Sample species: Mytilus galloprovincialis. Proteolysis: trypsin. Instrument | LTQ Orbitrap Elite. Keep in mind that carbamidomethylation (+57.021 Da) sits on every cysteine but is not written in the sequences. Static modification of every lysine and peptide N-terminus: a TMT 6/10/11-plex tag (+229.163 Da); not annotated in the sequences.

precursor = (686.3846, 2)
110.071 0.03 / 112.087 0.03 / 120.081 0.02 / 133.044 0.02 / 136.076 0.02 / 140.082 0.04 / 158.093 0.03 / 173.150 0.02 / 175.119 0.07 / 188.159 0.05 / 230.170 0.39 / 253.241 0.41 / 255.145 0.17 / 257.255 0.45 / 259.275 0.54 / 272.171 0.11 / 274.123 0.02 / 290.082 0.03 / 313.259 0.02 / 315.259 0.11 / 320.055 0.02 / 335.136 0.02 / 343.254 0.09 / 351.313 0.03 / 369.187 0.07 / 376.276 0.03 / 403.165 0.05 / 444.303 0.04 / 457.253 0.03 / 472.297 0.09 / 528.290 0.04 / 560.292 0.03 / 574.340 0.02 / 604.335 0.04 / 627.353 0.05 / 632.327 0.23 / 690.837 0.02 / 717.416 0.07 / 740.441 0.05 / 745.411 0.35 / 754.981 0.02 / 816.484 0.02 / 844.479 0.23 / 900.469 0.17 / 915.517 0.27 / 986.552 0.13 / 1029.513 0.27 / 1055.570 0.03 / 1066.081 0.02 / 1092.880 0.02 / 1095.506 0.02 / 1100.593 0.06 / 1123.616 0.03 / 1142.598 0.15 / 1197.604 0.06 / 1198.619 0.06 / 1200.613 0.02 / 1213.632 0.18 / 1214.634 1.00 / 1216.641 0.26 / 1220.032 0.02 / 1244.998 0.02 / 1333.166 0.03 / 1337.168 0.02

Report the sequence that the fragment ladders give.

The precursor at m/z 686.3846, charge 2+, has a neutral mass of 1370.755 Da.

y series, read from the C-terminus, beginning at water plus a proton (19.018):
y1 175.119: +156.101 = R
y2 272.171: +97.052 = P
y4 457.253: +185.082 = a gap, perhaps A + N, or G + Q
y5 528.290: +71.037 = A
y6 627.353: +99.063 = V
y7 740.441: +113.088 = L/I
y8 900.469: +160.028 = C(+57.02)
y9 1029.513: +129.044 = E
From the last y ion up to MH+: 342.25 = L/I with the terminal +229.16

For the b series, read from the N-terminus and start from a proton (1.007):
b1 343.254: +342.247 = L/I with the terminal +229.16
b2 472.297: +129.043 = E
b3 632.327: +160.030 = C(+57.02)
b4 745.411: +113.084 = L/I
b5 844.479: +99.068 = V
b6 915.517: +71.038 = A
b7 986.552: +71.035 = A
b8 1100.593: +114.041 = N
Last b -> MH+ - H2O (whole peptide): 253.16 = a gap, perhaps P + R

Peptide matched to the spectrum: LECLVAANPR, computed mass 1370.754 Da. Caveat: nothing in these steps tells L from I.

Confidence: secure
Identified fragments:
175.119 y1
272.171 y2
457.253 y4
528.290 y5
627.353 y6
740.441 y7
900.469 y8
1029.513 y9
343.254 b1
472.297 b2
632.327 b3
745.411 b4
844.479 b5
915.517 b6
986.552 b7
1100.593 b8
158.093 y1-NH3
255.145 y2-NH3
369.187 y3-NH3
315.259 a1
444.303 a2
604.335 a3
717.416 a4
816.484 a5
403.165 int. ECL
112.087 immonium R-NH3
133.044 immonium C(cam)
230.170 tag ion